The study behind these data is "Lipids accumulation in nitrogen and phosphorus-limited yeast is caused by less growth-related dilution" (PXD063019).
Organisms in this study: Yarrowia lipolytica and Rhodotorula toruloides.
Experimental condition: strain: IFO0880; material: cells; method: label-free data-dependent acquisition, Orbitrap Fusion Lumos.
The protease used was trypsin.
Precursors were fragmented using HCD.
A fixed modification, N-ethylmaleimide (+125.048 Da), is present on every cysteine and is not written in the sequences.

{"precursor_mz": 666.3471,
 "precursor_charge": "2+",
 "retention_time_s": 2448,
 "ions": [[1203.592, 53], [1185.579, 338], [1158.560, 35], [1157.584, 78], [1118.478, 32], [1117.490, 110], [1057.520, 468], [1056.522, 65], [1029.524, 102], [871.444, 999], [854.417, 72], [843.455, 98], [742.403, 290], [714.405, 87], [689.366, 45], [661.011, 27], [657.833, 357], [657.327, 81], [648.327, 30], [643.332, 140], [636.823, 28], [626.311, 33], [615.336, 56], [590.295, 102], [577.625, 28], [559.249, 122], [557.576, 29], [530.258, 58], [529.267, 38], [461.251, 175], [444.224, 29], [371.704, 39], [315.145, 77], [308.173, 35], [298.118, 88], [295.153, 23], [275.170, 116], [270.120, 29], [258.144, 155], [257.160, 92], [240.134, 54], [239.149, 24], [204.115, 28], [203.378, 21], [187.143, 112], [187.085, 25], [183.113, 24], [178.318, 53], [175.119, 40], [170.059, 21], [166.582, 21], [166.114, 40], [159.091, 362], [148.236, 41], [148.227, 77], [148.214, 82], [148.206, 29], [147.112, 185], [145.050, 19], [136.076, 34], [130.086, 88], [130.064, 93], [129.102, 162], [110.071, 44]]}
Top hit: RMQNIVEWQK - 99%
Elemental formula: C58H94N18O16S
Mass error: -1.5 ppm
Share of listed intensity explained: 72%
Bond coverage: 5 of 9
Measured neutral mass: 1330.680 Da
Order taken from the database: R1-I5
Peak identities: 147.112 y1, 275.170 y2, 461.251 y3, 590.295 y4, 689.366 y5, 643.332 b5, 742.403 b6, 371.704 b6^2, 871.444 b7, 1057.520 b8, 529.267 b8^2, 1185.579 b9, 129.102 y1-H2O, 130.086 y1-NH3, 257.160 y2-H2O, 258.144 y2-NH3, 444.224 y3-NH3, 1157.584 y9-H2O, 1158.560 y9-NH3, 626.311 b5-NH3, 854.417 b7-NH3, 615.336 a5, 714.405 a6, 1029.524 a8, 657.833 parent-NH3^2, 315.145 int WQ, 159.091 imm. W